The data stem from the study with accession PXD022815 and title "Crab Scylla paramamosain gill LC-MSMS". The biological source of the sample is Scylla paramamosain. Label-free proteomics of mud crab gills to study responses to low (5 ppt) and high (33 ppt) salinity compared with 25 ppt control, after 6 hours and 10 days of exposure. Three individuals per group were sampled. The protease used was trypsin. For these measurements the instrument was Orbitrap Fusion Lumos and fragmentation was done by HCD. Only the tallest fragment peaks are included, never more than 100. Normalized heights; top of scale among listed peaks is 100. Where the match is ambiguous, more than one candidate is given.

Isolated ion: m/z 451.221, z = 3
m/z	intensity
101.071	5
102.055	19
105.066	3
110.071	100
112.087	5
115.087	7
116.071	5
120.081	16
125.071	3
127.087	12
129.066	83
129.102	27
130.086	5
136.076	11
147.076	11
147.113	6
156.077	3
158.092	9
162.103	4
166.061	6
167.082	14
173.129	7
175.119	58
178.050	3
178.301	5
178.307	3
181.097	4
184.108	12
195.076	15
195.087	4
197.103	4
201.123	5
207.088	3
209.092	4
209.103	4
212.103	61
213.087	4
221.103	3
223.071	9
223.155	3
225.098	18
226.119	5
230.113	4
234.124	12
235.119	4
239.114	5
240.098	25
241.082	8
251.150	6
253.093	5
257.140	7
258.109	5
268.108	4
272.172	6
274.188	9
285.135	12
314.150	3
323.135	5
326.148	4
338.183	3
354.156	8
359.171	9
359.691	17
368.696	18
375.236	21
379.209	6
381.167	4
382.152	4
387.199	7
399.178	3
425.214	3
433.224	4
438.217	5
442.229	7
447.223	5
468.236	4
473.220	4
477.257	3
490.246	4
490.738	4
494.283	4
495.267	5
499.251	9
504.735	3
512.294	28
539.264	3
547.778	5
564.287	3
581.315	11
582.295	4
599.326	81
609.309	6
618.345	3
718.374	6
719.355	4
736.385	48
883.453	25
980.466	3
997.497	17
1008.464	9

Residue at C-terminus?
Arginine (R)

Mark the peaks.
101.071 is immonium Q, 102.055 is a1, 110.071 is immonium H, 112.087 is immonium R-NH3, 120.081 is immonium F, 158.092 is y1-NH3, 173.129 is TV-CO internal, 175.119 is y1, 184.108 is PN-CO internal, 197.103 is HS-CO internal, 201.123 is TV internal, 207.088 is HS-H2O internal, 212.103 is PN internal, 221.103 is HT-H2O internal, 225.098 is HS internal, 226.119 is QP internal, 230.113 is a2, 239.114 is HT internal, 240.098 is b2-H2O, 241.082 is b2-NH3, 257.140 is FH-CO internal, 258.109 is b2, 274.188 is y2, 285.135 is FH internal, 326.148 is SHT internal, 338.183 is HTV internal, 359.171 is PNF internal, 359.691 is y6-H2O²⁺, 368.696 is y6²⁺, 375.236 is y3, 399.178 is NFH internal, 425.214 is SHTV internal, 433.224 is y7-H2O²⁺, 442.229 is y7²⁺, 490.246 is y8-H2O²⁺, 490.738 is y8-NH3²⁺, 494.283 is y4-H2O, 495.267 is y4-NH3, 499.251 is y8²⁺, 512.294 is y4, 539.264 is y9-NH3²⁺, 547.778 is y9²⁺, 581.315 is y5-H2O, 582.295 is y5-NH3, 599.326 is y5, 718.374 is y6-H2O, 719.355 is y6-NH3, 736.385 is y6, 883.453 is y7, 980.466 is y8-NH3, 997.497 is y8

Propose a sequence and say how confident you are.
1) EQPNFHSHTVR (prob. 0.99)

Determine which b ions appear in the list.
b2.

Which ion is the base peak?
Identity of m/z 110.071: immonium H - the immonium ion of histidine.

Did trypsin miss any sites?
Zero.

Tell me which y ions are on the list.
y1, y2, y3, y4, y5, y6, y7, y8 and y9.